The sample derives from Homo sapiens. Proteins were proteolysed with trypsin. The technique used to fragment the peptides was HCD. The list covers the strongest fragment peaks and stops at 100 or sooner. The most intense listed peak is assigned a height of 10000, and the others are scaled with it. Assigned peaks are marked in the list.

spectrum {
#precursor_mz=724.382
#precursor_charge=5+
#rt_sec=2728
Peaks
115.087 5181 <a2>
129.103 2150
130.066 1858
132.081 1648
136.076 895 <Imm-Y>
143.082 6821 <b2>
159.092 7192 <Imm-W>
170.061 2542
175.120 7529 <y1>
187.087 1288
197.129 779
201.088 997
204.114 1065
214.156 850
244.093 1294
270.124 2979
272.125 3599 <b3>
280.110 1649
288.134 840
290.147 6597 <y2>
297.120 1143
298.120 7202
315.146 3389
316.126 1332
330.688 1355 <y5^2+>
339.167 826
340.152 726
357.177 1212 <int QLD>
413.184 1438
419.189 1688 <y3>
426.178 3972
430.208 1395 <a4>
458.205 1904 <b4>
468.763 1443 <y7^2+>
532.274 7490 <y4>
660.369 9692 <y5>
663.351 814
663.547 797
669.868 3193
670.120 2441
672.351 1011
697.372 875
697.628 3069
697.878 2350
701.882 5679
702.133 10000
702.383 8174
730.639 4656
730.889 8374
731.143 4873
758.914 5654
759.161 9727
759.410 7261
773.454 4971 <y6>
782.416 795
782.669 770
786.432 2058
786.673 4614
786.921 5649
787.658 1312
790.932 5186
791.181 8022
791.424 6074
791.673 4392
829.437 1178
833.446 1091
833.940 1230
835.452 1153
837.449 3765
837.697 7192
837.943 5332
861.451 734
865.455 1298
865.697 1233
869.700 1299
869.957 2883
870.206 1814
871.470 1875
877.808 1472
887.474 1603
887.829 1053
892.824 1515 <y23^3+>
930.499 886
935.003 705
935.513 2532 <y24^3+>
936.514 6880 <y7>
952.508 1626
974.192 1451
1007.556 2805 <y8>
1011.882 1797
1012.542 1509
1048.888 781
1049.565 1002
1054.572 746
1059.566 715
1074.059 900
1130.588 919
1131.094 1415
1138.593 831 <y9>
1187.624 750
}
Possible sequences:
- AAEWQLDQPSWSGRLRITAKGQMAYIKLEDR	highly likely, 90%
Explained intensity: 29%
Cleavages seen: 14 of 30
Neutral mass: 3616.874 Da
Order not shown by the fragments: Q5-D7, P9-Q22